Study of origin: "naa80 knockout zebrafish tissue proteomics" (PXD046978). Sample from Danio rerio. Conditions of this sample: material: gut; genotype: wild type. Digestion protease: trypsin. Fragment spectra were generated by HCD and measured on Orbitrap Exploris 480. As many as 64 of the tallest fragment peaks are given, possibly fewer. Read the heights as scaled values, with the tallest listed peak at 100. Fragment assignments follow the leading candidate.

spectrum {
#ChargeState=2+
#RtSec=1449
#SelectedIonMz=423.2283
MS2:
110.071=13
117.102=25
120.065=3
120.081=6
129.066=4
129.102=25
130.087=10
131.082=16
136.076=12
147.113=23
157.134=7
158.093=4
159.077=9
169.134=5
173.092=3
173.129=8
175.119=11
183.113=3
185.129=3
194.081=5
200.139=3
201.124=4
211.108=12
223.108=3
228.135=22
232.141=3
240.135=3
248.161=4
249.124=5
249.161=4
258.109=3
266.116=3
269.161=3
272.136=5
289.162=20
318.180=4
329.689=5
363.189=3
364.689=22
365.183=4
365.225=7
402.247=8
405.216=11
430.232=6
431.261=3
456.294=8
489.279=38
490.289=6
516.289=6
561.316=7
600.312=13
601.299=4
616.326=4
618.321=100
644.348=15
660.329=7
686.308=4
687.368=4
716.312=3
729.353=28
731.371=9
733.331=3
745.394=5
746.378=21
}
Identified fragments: [(175.12, "y1 +R"), (232.14, "y2 +G"), (289.16, "y3 +G"), (402.25, "y4 +L"), (489.28, "y5 +S"), (618.32, "y6 +E"), (746.38, "y7 +Q"), (228.14, "b2 +VQ"), (158.09, "y1-NH3"), (272.14, "y3-NH3"), (600.31, "y6-H2O"), (601.30, "y6-NH3"), (729.35, "y7-NH3"), (364.69, "y7-H2O++"), (365.18, "y7-NH3++"), (211.11, "b2-NH3"), (200.14, "a2"), (173.13, "int. SL-CO"), (183.11, "int. SL-H2O"), (201.12, "int. SL"), (258.11, "int. QE")]
Top hit: VQESLGGR (confidence 99%)
PTMs: none
Monoisotopic mass: 844.4403 Da
Bond coverage: 7 of 7
Protein match: Long-chain-fatty-acid--CoA ligase 5 isoform X1 (acsl5, A0AC58GVC4)
Location: 405-412
Protein's organism: Danio rerio
Observed mass: 844.442 Da